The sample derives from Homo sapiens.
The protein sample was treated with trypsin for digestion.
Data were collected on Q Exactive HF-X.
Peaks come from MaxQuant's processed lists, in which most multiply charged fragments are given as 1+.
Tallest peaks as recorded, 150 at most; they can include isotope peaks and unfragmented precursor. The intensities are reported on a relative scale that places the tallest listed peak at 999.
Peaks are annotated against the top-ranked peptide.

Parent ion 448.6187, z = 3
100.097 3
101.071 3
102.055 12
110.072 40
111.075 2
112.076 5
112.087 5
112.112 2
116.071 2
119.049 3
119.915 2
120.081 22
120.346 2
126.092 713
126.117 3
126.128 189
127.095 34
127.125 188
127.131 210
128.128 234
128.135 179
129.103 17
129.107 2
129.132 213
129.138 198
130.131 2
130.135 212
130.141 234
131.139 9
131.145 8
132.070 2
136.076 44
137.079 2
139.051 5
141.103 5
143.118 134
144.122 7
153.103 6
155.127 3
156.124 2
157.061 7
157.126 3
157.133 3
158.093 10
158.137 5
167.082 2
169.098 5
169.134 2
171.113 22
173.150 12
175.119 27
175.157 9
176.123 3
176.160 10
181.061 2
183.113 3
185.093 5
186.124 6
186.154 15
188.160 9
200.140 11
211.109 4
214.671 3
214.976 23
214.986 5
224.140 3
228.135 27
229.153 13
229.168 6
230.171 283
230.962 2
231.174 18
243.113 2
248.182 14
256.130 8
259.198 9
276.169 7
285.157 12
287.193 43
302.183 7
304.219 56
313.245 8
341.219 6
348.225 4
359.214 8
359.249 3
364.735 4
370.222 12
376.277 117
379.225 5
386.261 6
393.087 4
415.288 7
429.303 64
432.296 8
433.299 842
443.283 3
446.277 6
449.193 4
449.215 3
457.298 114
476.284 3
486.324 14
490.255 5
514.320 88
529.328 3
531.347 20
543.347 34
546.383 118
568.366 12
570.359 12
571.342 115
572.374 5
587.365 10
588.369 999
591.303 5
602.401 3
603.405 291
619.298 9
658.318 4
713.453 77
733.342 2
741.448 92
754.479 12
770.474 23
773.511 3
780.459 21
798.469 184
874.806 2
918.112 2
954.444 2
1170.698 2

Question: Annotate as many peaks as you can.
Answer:
y1+ +K(tmt) 376.277
y2+ +G 433.299
y3+ +L 546.383
y5+ +VQ 773.511
b3+ +(tmt)-IGG 457.298
b4+ +G 514.320
b5+ +G 571.342
b7+ +VQ 798.469
y1-NH3+ 359.249
y2-H2O+ 415.288
b7-H2O+ 780.459
a3+ 429.303
a4+ 486.324
a5+ 543.347
a7+ 770.474
int(LG-CO) 143.118
int(LG) 171.113
int(VQ-CO) 200.140
int(VQ) 228.135
int(GVQ) 285.157
int(VQL) 341.219
imm Q 101.071
intact tag 230.171
tag reporter 126.117
tag reporter 126.128
tag reporter 127.125
tag reporter 127.131
tag reporter 128.128
tag reporter 128.135
tag reporter 129.132
tag reporter 129.138
tag reporter 130.131
tag reporter 130.135
tag reporter 130.141
tag reporter 131.139
tag reporter 131.145
int(LG-CO) isotope 144.122
intact tag isotope 231.174

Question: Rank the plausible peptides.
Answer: (tmt)-IGGGGVQLGK(tmt) (0.98)

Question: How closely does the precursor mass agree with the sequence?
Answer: From the calculated m/z, 448.6186, an error of +0.3 ppm follows.

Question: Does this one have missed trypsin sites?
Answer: No.

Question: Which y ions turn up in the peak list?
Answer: y1, y2, y3 and y5.